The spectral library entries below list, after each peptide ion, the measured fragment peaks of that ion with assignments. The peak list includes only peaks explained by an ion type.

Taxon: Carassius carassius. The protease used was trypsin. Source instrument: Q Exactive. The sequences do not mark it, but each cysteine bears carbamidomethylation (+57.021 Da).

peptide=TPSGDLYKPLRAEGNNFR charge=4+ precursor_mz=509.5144
171.113	22	a2
175.119	61	y1
260.087	76	int SGD
357.140	75	int PSGD
391.874	20	y10 3+
484.253	28	y17 4+
526.623	56	y13 3+
538.781	20	y9 2+
583.972	24	y15 3+
607.296	45	y5
612.983	23	y16 3+
645.333	39	y17 3+
875.453	61	y15 2+
918.968	37	y16 2+
1173.611	999	y10
1301.707	317	y11
1464.766	365	y12
1577.851	75	y13
1836.929	866	y16
1933.982	621	y17
Probability: 99%

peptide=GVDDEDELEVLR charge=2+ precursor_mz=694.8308
157.097	130	b2
175.119	80	y1
203.067	24	int DD-CO
231.061	81	int DD
245.076	24	int DE
272.122	25	b3
288.204	96	y2
360.104	34	int DDE
387.270	138	y3
516.315	235	y4
629.398	294	y5
685.825	32	precursor-H2O 2+
740.433	36	y6-H2O
758.440	350	y6
873.468	658	y7
984.504	75	y8-H2O
1002.513	257	y8
1117.536	308	y9
1232.563	999	y10
Probability: 99%

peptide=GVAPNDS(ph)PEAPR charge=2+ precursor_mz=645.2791
157.097	60	b2
175.119	128	y1
212.104	34	int PN
255.143	32	y2-NH3
272.171	115	y2
327.129	46	int PND
343.208	50	y3
569.304	188	y5
867.393	67	y8-H3PO4
964.447	496	y9-H3PO4
1062.429	999	y9
1133.458	148	y10
Probability: 99%